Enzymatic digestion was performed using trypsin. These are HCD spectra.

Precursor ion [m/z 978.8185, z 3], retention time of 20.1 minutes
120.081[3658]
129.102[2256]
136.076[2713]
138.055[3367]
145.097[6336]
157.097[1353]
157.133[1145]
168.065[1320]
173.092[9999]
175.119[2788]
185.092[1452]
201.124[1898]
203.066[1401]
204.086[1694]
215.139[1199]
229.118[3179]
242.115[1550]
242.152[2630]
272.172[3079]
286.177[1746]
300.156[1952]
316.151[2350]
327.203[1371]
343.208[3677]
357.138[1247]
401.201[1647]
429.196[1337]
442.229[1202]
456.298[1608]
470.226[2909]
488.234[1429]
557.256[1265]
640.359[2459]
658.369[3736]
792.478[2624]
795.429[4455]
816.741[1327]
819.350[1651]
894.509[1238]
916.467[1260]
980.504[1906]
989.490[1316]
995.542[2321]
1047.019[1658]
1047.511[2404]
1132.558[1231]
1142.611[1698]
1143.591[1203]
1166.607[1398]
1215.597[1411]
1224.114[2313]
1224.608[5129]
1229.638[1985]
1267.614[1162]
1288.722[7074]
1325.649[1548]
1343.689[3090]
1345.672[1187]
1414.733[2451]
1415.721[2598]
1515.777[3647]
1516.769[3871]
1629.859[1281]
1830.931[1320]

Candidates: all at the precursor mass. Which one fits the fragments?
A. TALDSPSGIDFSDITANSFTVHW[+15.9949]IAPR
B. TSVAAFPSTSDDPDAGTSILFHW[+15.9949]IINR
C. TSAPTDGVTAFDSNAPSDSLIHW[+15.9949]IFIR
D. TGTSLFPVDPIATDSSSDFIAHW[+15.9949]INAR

(A)

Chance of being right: 0.90
Identified fragments: 175.119: y1; 272.172: y2; 343.208: y3; 456.298: y4; 658.369: y5; 795.429: y6; 894.509: y7; 995.542: y8; 1142.611: y9; 1229.638: y10; 1343.689: y11; 1414.733: y12; 1515.777: y13; 1830.931: y16; 989.490: y17++; 1047.019: y18++; 1224.114: y22++; 1267.614: y23++; 173.092: b2; 286.177: b3; 401.201: b4; 488.234: b5; 980.504: y17-H2O++; 1215.597: y22-NH3++; 470.226: b5-H2O; 145.097: a2; 157.097: int. SP-CO; 185.092: int. SP; 201.124: int. TV; 203.066: int. DS; 215.139: int. IT; 229.118: int. LD; 242.115: int. PSG; 300.156: int. ALD; 316.151: int. LDS; 120.081: immonium F; 1224.608: y22++ iso1; 1516.769: y13 iso1